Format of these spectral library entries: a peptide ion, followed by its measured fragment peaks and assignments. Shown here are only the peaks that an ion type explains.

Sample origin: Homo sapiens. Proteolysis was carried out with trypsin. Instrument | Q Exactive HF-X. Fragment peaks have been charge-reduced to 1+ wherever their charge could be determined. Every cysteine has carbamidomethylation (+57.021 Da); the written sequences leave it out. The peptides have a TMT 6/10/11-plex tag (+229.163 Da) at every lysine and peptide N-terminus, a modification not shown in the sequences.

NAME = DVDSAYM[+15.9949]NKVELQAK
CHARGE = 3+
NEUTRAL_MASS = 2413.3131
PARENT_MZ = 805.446
Peak m/z	height	Ion
136.076	9.1	Y immonium
230.170	100.0	tag ion
345.197	41.4	b1
376.276	51.7	y1
416.273	9.6	a2
444.267	15.2	b2
447.314	28.7	y2
559.295	85.4	b3
575.374	15.4	y3
688.457	24.1	y4
817.502	32.5	y5
916.572	11.7	y6
1273.826	12.6	y7
1533.833	7.5	b10-CH4SO
1662.876	14.6	b11-CH4SO
1792.045	20.7	y12-CH4SO
1904.023	18.9	b13-CH4SO
2006.134	12.8	y14-CH4SO
2414.327	73.4	precursor
Est. probability: 0.98